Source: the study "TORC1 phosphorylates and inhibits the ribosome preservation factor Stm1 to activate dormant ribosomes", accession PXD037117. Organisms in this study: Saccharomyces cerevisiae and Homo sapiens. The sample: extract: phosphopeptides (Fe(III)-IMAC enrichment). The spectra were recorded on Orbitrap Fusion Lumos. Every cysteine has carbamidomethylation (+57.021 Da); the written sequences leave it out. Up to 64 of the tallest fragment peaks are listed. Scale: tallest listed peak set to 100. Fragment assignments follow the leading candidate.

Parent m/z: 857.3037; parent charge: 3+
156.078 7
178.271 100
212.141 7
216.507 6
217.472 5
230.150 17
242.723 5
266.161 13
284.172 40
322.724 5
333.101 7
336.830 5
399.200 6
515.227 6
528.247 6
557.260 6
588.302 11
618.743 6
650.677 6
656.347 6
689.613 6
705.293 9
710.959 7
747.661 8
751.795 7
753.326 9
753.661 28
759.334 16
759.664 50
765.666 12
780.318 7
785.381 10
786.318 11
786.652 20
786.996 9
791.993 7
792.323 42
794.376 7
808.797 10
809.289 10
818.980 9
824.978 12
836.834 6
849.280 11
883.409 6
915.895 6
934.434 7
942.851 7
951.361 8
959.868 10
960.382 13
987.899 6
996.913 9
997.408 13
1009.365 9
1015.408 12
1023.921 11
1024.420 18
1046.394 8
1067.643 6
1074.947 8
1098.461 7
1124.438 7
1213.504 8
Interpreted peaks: 284.17 [y2], 399.20 [y3], 528.25 [y4], 785.38 [y6], 515.23 [y8^2], 230.15 [b2], 588.30 [b5], 266.16 [y2-H2O], 1098.46 [y9-H3PO4], 1213.50 [y10-H3PO4], 212.14 [b2-H2O], 794.38 [b7-H3PO4]
Match: TKKDDS[Phospho]HS[Phospho]AEDS[Phospho]EDEKEDHK (high)
Theoretical neutral mass: 2568.8932 Da | Share of listed intensity explained: 18% | Bonds covered: 7 of 19 | Observed mass: 2568.889 Da